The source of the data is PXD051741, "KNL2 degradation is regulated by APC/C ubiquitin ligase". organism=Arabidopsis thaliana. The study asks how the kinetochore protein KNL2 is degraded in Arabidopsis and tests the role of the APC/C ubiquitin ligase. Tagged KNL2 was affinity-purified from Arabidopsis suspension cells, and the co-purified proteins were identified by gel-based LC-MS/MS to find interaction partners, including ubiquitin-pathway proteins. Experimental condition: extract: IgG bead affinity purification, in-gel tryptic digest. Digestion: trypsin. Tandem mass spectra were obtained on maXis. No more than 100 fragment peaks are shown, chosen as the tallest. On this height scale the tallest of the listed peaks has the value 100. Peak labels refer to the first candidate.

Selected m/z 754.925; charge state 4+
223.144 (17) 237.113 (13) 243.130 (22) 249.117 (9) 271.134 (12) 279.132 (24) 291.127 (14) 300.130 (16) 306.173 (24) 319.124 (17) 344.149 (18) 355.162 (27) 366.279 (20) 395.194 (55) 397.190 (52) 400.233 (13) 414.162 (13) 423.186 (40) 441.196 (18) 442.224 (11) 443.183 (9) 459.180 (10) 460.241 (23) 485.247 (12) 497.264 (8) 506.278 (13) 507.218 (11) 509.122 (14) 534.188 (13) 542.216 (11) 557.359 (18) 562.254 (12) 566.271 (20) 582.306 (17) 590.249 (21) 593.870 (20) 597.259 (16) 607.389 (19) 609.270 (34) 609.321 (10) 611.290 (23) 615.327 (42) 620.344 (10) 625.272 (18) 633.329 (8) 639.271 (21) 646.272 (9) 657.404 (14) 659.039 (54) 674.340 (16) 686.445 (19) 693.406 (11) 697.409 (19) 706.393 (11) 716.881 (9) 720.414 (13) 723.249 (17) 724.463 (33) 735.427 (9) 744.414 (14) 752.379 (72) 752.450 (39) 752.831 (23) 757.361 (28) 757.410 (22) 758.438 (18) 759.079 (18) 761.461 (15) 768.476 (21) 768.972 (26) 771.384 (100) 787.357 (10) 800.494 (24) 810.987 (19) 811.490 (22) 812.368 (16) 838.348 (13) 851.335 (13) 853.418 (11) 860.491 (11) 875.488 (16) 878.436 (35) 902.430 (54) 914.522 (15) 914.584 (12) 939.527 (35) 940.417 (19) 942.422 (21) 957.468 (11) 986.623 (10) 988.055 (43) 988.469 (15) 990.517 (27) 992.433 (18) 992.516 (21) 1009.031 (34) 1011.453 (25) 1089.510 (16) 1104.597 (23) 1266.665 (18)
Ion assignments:
986.623 y8
593.870 y10^2
810.987 y14^2
939.527 y16^2
988.055 y17^2
659.039 y17^3
724.463 b7
811.490 b8
Rank 1: SPLLTLVSSGSPEQSYAILSHLHLLVVR (0.90)
Mods: none; Molecular formula: C137H226N36O40; Matched intensity: 11%; Cleavages seen: 7 of 27; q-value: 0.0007; Order not shown by the fragments: S1-V7, S9-S11, E13-Q14, S15-I18, L19-S20, H21-R28